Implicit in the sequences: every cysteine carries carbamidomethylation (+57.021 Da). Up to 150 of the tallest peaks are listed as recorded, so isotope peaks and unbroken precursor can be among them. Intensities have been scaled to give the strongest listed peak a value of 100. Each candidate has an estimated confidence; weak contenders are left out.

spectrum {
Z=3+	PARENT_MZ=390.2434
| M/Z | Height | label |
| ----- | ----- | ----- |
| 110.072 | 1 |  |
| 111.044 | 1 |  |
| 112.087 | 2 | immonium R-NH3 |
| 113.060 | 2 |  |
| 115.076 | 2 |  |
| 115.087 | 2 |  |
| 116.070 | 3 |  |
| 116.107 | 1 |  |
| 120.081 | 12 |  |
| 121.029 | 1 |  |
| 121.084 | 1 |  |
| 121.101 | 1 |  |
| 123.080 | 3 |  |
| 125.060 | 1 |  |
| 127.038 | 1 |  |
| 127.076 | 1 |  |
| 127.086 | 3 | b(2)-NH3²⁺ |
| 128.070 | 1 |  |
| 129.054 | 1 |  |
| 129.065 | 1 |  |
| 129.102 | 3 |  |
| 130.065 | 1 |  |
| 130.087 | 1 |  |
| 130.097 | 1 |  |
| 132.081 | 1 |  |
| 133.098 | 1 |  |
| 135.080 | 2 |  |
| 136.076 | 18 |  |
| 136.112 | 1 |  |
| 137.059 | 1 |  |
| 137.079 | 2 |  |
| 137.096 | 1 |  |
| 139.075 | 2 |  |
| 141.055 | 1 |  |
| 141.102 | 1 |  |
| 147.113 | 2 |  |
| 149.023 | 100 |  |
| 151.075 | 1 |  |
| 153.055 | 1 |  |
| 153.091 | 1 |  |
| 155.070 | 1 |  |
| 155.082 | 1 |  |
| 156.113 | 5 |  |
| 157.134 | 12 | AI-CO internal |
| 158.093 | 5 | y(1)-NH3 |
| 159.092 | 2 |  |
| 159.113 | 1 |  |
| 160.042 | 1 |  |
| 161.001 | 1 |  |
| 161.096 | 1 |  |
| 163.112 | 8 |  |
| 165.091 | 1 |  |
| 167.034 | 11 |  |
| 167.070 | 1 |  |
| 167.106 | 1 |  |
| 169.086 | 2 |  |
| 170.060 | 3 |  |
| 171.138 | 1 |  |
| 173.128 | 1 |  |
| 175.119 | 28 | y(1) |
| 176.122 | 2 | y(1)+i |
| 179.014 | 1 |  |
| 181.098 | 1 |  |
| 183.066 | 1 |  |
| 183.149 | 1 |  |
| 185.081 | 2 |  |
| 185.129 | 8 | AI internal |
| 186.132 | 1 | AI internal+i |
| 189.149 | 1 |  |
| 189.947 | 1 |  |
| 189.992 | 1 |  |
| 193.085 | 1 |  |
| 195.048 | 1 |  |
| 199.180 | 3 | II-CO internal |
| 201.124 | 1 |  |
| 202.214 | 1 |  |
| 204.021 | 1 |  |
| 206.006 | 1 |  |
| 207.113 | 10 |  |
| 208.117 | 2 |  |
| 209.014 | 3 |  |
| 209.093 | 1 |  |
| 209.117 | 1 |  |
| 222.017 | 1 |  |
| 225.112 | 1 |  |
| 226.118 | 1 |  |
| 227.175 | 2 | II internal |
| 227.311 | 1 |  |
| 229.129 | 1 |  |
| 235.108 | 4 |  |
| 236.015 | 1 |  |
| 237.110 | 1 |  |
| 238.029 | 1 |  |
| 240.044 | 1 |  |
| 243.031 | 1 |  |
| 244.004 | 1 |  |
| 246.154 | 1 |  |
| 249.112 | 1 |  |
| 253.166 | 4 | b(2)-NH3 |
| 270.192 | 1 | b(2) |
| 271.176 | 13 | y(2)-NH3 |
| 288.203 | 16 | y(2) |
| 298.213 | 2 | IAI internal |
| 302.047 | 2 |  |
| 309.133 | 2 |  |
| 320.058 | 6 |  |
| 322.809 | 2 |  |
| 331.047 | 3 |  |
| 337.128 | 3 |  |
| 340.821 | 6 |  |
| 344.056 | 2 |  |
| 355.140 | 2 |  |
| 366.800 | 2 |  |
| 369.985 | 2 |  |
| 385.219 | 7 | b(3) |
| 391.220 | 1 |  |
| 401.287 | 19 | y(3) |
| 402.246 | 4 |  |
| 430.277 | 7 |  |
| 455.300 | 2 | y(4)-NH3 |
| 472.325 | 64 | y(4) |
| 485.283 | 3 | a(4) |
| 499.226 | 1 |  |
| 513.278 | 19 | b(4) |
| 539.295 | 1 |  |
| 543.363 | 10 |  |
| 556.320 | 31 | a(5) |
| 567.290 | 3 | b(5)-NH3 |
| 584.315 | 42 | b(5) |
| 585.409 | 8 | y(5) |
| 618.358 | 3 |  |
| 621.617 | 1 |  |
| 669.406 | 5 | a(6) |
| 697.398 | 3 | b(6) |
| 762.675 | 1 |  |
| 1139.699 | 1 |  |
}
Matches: {"LRDQAIAIIR": "99%"}
Modified residues: none | Formula: C51H93N17O14 | Calculated mass: 1167.7088 Da | Explained intensity: 49% | Protein match: Carbamoyl phosphate synthase large chain (carB, Q31QC6) | Location: 265-274 | Precursor neutral mass: 1167.708 Da | Stretches of unproven order: L1-R2

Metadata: The sample derives from Synechococcus elongatus PCC 7942 = FACHB-805. Sample conditions: strain: PCC 7942; material: cells; genotype: sucrose export strain (CscB-SPS); extract: streptavidin-enriched biotinylated proteins; comparison: RpaA-APEX2 bait versus parent strain without fusion. Digestion of the proteins employed trypsin. Measurements were performed with Q Exactive as the instrument. Fragment peaks have been charge-reduced to 1+ wherever their charge could be determined.